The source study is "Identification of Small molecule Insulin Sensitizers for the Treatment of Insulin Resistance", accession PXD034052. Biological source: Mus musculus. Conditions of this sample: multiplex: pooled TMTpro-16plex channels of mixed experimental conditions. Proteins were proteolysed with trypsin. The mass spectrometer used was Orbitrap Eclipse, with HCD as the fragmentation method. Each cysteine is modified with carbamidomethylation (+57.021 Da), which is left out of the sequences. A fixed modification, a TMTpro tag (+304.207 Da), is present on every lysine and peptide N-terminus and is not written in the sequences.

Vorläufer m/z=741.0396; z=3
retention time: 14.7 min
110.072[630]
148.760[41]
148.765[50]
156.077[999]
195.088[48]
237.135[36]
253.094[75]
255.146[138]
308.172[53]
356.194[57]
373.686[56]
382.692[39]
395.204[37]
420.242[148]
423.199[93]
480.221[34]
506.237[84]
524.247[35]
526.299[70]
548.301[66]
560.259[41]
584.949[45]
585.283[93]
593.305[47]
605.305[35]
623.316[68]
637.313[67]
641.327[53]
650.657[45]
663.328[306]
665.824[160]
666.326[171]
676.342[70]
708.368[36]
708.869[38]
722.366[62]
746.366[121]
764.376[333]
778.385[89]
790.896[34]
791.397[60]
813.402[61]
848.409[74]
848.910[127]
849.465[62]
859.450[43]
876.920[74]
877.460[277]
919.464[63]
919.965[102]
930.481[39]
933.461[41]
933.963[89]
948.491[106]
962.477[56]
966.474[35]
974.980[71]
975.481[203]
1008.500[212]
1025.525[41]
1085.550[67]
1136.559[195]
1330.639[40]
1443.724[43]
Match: DQDTLMQHGIHDGLTVH
Conf.: 99%
Other candidates: none
Modifications: only the fixed ones
Mass error: +2.3 ppm
Protein match: Ubiquilin-2 (Ubqln2, Q9QZM0)
Species: Mus musculus
Observed mass: 2220.097 Da
Peak annotations:
156.077 y(1)
110.072 immonium H
764.376 b(4)
663.328 b(3)
877.460 b(5)
1008.500 b(6)
975.481 b(15)-17^2
1136.559 b(7)
666.326 b(9)^2 13C
665.824 b(9)^2
420.242 b(1)
255.146 y(2)
848.910 b(12)^2 13C
746.366 b(4)-18
948.491 y(9)
423.199 int. GIHD
933.963 b(14)^2 13C
778.385 y(7)
253.094 int. HD
876.920 b(13)^2
848.409 b(12)^2
974.980 b(15)-18^2
526.299 y(5)
623.316 y(6)-18
1085.550 y(10)
637.313 b(8)^2
548.301 b(2)
722.366 b(10)^2
849.465 a(5)
791.397 b(11)^2 13C
356.194 y(3)
641.327 y(6)
308.172 int. HGI
195.088 int. HG
859.450 b(5)-18
1443.724 b(10)
933.461 b(14)^2
1330.639 b(9)
930.481 y(9)-18
237.135 y(2)-18
790.896 b(11)^2